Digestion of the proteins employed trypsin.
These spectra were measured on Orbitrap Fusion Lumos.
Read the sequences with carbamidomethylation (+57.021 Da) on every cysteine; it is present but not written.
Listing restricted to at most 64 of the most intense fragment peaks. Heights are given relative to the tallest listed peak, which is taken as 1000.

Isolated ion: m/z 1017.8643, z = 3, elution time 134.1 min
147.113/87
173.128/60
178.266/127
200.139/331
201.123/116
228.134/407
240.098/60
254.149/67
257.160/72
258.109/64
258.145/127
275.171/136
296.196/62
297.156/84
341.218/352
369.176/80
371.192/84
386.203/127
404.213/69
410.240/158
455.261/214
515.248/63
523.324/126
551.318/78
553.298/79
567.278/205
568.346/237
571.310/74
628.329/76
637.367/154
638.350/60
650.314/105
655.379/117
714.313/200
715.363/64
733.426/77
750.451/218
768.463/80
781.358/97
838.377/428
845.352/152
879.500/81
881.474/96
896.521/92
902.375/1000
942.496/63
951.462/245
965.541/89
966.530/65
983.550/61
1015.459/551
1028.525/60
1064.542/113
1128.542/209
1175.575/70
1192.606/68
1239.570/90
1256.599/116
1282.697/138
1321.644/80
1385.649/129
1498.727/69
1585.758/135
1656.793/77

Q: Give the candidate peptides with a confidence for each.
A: NLINLSIGASIADLASLEQLLGMM[Oxidation]YEQK [98%]

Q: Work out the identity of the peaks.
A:
mz,ion
147.113,y1
173.128,LS-CO internal
200.139,a2
201.123,LS internal
228.134,b2
240.098,EQ-H2O internal
257.160,y2-H2O
258.109,EQ internal
258.145,y2-NH3
275.171,y2
341.218,b3
371.192,LEQ internal
386.203,y3-H2O
404.213,y3
455.261,b4
551.318,b5-NH3
567.278,y4
568.346,b5
637.367,b6-H2O
638.350,b6-NH3
650.314,y5-CH4SO
655.379,b6
714.313,y5
750.451,b7-H2O
768.463,b7
781.358,y6-CH4SO
838.377,y7-CH4SO
845.352,y6
879.500,b9-NH3
896.521,b9
902.375,y7
951.462,y8-CH4SO
965.541,b10-H2O
966.530,b10-NH3
983.550,b10
1015.459,y8
1064.542,y9-CH4SO
1128.542,y9
1192.606,y10-CH4SO
1239.570,y10-NH3
1256.599,y10
1282.697,b13
1321.644,y11-CH4SO
1385.649,y11
1498.727,y12
1585.758,y13
1656.793,y14

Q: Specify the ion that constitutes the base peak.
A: The ion at m/z 902.375 is y7, corresponding to the last 7 residues (GMMYEQK), charge 1+.

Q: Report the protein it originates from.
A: Condensin complex subunit 1 (YCS4, Q06156), residues 631 to 658.